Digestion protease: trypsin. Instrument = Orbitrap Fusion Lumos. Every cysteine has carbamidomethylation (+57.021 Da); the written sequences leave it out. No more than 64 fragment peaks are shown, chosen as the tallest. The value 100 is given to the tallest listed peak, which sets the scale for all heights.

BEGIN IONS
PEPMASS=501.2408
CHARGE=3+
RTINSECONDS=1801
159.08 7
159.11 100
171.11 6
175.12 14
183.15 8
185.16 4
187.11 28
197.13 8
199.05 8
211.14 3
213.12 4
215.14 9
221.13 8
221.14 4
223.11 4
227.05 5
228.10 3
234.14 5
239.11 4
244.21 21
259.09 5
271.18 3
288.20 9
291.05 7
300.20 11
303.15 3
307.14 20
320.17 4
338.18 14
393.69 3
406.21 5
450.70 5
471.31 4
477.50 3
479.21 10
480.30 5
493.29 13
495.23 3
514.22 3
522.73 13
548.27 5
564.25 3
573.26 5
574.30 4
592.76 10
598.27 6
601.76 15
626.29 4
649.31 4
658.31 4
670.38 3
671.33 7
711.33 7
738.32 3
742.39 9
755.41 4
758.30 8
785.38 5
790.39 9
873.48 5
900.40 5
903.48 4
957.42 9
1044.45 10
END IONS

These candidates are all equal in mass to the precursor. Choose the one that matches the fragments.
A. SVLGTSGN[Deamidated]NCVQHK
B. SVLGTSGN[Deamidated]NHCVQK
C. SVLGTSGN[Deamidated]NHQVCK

SVLGTSGN[Deamidated]NHQVCK, choice C.

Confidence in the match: high
Other possibilities: SVLGTSGNN[Deamidated]HQVCK (very low)
Annotated peaks, taking the likeliest candidate: int(GT) = 159.08; a2 = 159.11; int(LG) = 171.11; b2 = 187.11; y2 = 307.14; y3 = 406.21; y7²⁺ = 450.70; y8²⁺ = 479.21; precursor-H2O³⁺ = 495.23; y9-NH3²⁺ = 514.22; y9²⁺ = 522.73; y10-H2O²⁺ = 564.25; y10²⁺ = 573.26; y11-H2O²⁺ = 592.76; y11²⁺ = 601.76; y12-H2O²⁺ = 649.31; y12²⁺ = 658.31; y5 = 671.33; y6 = 785.38; y7 = 900.40; y8 = 957.42; y9 = 1044.45